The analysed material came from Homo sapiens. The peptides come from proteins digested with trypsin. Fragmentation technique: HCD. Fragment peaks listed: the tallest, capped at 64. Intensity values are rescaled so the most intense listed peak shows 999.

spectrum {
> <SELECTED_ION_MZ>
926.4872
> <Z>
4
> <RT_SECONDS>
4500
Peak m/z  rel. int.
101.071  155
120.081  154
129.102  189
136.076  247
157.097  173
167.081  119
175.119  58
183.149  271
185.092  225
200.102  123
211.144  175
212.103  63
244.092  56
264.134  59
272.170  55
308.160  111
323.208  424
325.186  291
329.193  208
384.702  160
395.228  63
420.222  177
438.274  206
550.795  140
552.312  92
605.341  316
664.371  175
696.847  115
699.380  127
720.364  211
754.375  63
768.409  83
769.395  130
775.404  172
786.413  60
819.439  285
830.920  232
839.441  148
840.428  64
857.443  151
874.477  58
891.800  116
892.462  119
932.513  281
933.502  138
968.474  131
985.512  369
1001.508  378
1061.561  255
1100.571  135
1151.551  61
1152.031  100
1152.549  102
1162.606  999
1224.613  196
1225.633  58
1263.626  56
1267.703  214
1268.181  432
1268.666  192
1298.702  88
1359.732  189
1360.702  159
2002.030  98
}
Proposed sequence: NPILNFSAQPSPLPPKPPFPGPGQYEIVDYLGPR
Confidence in the match: 99%
Modifications: none | Precursor error: -1.3 ppm | Backbone bonds with an ion: 21 of 33 | Source protein: O(6)-methylguanine-induced apoptosis 2 (STPG1, Q5TH74) | Residues: 248-281 | Organism: Homo sapiens | Precursor neutral mass: 3701.920 Da | Order taken from the database: N1-P2, S11-L13, P14-K16, P17-F19, P20-Q24, Y30-L31
Annotated peaks: immonium Q (101.07), immonium F (120.08), immonium Y (136.08), PS-CO internal (157.10), PS-H2O internal (167.08), y1 (175.12), PI-CO internal (183.15), PS internal (185.09), AQ internal (200.10), PI internal (211.14), b2 (212.10), y2 (272.17), b3-NH3 (308.16), PPK internal (323.21), b3 (325.19), y3 (329.19), PSPL internal (395.23), b4 (438.27), b5 (552.31), y5 (605.34), y12-NH3++ (696.85), b6 (699.38), y6 (720.36), b7-H2O (768.41), b7-NH3 (769.40), y21+++ (775.40), b7 (786.41), y7 (819.44), y15++ (830.92), b8-H2O (839.44), b8-NH3 (840.43), b8 (857.44), y24+++ (874.48), y8 (932.51), b9-NH3 (968.47), b9 (985.51), y18++ (1001.51), y9 (1061.56), b11-NH3 (1152.55), y21++ (1162.61), y10 (1224.61), y25++ (1359.73), y18 (2002.03)